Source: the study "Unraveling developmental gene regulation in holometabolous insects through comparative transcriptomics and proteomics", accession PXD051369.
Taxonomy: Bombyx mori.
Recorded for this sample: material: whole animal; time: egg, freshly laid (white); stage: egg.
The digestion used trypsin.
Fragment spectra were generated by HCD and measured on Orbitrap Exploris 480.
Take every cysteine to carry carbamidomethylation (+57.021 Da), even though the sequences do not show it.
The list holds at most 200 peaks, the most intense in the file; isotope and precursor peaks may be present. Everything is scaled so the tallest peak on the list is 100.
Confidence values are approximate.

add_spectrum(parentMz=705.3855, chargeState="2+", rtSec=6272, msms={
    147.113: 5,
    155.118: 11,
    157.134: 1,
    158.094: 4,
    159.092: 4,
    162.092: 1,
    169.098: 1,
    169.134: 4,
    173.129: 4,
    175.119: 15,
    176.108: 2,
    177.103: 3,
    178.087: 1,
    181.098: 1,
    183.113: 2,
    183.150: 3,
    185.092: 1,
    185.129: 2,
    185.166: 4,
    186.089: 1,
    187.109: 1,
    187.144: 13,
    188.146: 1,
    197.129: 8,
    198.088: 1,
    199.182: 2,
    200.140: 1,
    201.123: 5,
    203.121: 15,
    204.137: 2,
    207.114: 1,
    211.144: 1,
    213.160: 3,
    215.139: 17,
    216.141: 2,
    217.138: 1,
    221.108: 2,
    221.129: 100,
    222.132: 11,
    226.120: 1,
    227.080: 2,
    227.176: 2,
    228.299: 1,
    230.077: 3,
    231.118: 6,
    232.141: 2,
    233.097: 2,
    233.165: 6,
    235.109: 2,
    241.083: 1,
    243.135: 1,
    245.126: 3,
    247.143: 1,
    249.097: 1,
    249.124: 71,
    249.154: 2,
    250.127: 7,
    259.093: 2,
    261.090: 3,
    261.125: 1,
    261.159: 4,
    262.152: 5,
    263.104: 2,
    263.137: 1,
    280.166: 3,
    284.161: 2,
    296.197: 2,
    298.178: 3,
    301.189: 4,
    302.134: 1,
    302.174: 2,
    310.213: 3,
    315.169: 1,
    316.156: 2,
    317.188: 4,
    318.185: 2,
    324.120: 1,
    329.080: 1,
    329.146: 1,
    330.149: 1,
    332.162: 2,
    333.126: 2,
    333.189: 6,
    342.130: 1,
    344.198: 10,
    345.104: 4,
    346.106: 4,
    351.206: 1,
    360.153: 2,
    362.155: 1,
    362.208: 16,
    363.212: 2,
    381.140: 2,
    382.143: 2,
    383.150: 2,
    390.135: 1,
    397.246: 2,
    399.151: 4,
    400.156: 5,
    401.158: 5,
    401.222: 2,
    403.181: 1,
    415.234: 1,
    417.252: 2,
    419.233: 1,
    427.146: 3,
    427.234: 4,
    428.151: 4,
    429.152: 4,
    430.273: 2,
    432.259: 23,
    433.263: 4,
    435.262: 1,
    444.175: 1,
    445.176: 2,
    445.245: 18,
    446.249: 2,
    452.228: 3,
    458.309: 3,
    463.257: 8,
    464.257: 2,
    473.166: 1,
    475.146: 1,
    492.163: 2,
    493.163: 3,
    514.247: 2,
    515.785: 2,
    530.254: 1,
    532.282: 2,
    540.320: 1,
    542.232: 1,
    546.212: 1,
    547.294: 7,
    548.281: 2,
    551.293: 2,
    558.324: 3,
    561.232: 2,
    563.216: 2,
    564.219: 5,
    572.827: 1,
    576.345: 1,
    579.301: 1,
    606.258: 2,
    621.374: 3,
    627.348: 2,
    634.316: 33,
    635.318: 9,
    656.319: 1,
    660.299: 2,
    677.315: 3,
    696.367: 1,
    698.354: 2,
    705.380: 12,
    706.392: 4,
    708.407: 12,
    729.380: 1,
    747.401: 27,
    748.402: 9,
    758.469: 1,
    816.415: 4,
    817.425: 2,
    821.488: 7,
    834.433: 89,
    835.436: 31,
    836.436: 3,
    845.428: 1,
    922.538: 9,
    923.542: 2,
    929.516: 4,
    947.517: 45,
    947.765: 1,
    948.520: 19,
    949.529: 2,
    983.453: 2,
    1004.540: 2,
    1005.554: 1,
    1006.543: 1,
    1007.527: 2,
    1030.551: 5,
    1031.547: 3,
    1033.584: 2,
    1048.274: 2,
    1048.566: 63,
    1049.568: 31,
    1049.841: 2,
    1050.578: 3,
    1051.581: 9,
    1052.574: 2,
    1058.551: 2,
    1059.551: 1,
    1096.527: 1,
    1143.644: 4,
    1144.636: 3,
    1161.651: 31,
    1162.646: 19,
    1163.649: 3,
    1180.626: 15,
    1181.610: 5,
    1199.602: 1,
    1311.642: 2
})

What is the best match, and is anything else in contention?
TFLTLSLSDVASR (very high)

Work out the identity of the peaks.
175.119 -> y1; 262.152 -> y2; 333.189 -> y3; 432.259 -> y4; 634.316 -> y6; 747.401 -> y7; 834.433 -> y8; 947.517 -> y9; 1048.566 -> y10; 1161.651 -> y11; 249.124 -> b2; 362.208 -> b3; 463.257 -> b4; 576.345 -> b5; 158.094 -> y1-NH3; 245.126 -> y2-NH3; 415.234 -> y4-NH3; 530.254 -> y5-NH3; 816.415 -> y8-H2O; 1030.551 -> y10-H2O; 515.785 -> y10-H2O^2+; 1143.644 -> y11-H2O; 344.198 -> b3-H2O; 445.245 -> b4-H2O; 221.129 -> a2; 435.262 -> a4; 173.129 -> int. LS-CO; 183.113 -> int. LS-H2O; 187.144 -> int. LT-CO; 197.129 -> int. LT-H2O; 201.123 -> int. LS; 215.139 -> int. LT; 233.165 -> int. FL-CO; 261.159 -> int. FL; 284.161 -> int. TLS-H2O; 302.134 -> int. SDV; 302.174 -> int. TLS; 403.181 -> int. SLSD; 188.146 -> int. LT-CO 13C; 216.141 -> int. LT 13C; 222.132 -> a2 13C; 250.127 -> b2 13C; 363.212 -> b3 13C; 433.263 -> y4 13C; 446.249 -> b4-H2O 13C; 464.257 -> b4 13C; 635.318 -> y6 13C; 748.402 -> y7 13C; 817.425 -> y8-H2O 13C; 835.436 -> y8 13C; 836.436 -> y8 13C2; 948.520 -> y9 13C; 949.529 -> y9 13C2; 1031.547 -> y10-H2O 13C; 1049.568 -> y10 13C; 1050.578 -> y10 13C2; 1162.646 -> y11 13C; 1163.649 -> y11 13C2

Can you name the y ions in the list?
y1, y2, y3, y4, y6, y7, y8, y9, y10 and y11.

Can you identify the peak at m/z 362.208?
Identity of m/z 362.208: b3 - the first 3 residues (TFL), charge 1+.

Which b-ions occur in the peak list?
b2, b3, b4 and b5.

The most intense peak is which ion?
You are looking at a2 at m/z 221.129, which corresponds to the first 2 residues (TF), charge 1+, minus CO.